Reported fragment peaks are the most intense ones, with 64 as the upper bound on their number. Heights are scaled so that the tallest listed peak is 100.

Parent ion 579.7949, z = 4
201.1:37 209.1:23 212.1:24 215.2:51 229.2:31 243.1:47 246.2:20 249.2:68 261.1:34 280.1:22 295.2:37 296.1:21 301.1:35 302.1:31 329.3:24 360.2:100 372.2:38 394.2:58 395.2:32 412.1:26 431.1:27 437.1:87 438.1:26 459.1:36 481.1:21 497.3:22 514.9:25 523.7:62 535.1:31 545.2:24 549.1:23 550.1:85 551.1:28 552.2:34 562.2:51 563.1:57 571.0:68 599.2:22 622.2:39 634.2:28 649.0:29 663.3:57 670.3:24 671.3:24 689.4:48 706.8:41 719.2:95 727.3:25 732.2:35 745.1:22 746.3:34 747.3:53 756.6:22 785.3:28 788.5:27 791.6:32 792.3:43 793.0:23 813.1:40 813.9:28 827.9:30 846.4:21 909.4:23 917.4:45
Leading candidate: SIQVGSHFHFAEANGALLFDR (90%)
PTMs: none
Chemical formula: C105H154N30O30
Share of listed intensity explained: 23%
Cleavages seen: 9 of 20
Ion assignments: y3 at 437.1 | y4 at 550.1 | y5 at 663.3 | b2 at 201.1 | b3 at 329.3 | b9 2+ at 497.3 | b10 2+ at 571.0 | b13 2+ at 706.8 | b15 2+ at 792.3 | a3 at 301.1 | y3 13C at 438.1 | y4 13C at 551.1

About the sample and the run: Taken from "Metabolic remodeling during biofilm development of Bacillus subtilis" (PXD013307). Sample origin: Bacillus subtilis subsp. subtilis NCIB 3610 = ATCC 6051 = DSM 10. Sample details: strain: NCIB 3610; material: pellicle biofilm cells; time: 32 h. Protein cleavage by trypsin. Precursor fragmentation: HCD. Fragment masses are of low resolution, good to about 0.5 m/z.